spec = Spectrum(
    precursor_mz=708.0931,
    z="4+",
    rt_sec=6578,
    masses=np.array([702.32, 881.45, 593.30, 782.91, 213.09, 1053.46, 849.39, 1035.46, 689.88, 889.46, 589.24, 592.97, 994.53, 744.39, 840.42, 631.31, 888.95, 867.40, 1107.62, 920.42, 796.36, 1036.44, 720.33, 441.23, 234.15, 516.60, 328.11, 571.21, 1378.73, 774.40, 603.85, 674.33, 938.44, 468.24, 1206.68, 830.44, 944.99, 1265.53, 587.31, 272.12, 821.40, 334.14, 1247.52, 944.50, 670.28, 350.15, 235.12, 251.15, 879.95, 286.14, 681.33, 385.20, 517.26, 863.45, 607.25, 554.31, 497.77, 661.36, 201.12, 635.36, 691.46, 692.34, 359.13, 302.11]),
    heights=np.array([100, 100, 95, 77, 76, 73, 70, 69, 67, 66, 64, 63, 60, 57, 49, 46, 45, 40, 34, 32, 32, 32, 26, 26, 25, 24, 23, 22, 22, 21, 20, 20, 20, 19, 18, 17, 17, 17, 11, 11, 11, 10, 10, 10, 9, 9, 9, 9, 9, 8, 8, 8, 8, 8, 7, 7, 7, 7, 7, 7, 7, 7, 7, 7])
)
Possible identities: {"EGAPHDLFADPDWGDVLIHLYSFSK": "99%"}
Theoretical neutral mass: 2828.3446 Da | Bonds covered: 17 of 24 | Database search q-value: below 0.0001 | From protein: aspartate transaminase (Pden_2134, A1B3Y2) | Protein positions: 214-238 | Observed mass: 2828.343 Da
Assigned peaks:
213.09: internal-DP
234.15: y2
235.12: internal-PH
251.15: internal-IH
272.12: internal-GDV
302.11: internal-DW
328.11: internal-DPD
334.14: internal-FAD
350.15: internal-PHD
359.13: internal-DWG
385.20: internal-GDVL
441.23: y7++
468.24: y4
497.77: y8++
554.31: y9++
571.21: internal-PDWGD
589.24: b6-H2O
592.97: y15+++
593.30: y15+++ M+1
603.85: y10++
607.25: b6
631.31: y5
661.36: y11++
670.28: internal-PDWGDV
681.33: internal-PHDLFA
689.88: y12++
692.34: a7
702.32: b7-H2O
720.33: b7
744.39: y6
774.40: y13-NH3++
782.91: y13++
840.42: y14++
849.39: b8-H2O
863.45: y7-H2O
867.40: b8
879.95: y15-H2O++
881.45: y7
888.95: y15++
889.46: y15++ M+1
920.42: b9-H2O
938.44: b9
994.53: y8
1035.46: b10-H2O
1053.46: b10
1107.62: y9
1206.68: y10
1247.52: b12-H2O
1265.53: b12
1378.73: y12

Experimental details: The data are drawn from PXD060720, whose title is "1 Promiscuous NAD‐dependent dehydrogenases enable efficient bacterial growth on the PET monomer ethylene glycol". The sample was taken from Paracoccus denitrificans SD1. The protein sample was treated with trypsin for digestion. Fragmentation by HCD; spectra measured on Orbitrap Exploris 480.